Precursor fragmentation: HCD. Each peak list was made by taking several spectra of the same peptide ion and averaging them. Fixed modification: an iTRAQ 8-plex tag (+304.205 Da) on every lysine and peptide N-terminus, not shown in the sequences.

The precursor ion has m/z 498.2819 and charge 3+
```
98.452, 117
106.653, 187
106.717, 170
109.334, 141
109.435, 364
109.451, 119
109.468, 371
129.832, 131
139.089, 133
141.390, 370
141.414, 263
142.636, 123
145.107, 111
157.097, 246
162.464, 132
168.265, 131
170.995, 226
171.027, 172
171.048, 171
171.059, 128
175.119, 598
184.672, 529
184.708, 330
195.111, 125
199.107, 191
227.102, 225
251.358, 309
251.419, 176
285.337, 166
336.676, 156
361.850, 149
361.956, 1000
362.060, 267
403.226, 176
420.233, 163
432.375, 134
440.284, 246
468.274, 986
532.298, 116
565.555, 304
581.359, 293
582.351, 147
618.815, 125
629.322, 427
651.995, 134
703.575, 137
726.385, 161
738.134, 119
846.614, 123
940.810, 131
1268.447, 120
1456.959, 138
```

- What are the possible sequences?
  * YLVSPPEIDR 99%

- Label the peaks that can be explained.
  175.119 = y1; 403.226 = y3; 440.284 = a1; 468.274 = b1; 581.359 = b2; 629.322 = y5; 726.385 = y6

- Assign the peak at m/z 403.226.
  It is y3 at m/z 403.226: the last 3 residues (IDR), charge 1+.

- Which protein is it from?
  2,3-bisphosphoglycerate-independent phosphoglycerate mutase 1 (PGM1, O04499), residues 330 to 339.

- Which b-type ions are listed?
  b1 and b2.

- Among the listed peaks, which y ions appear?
  y1, y3, y5 and y6.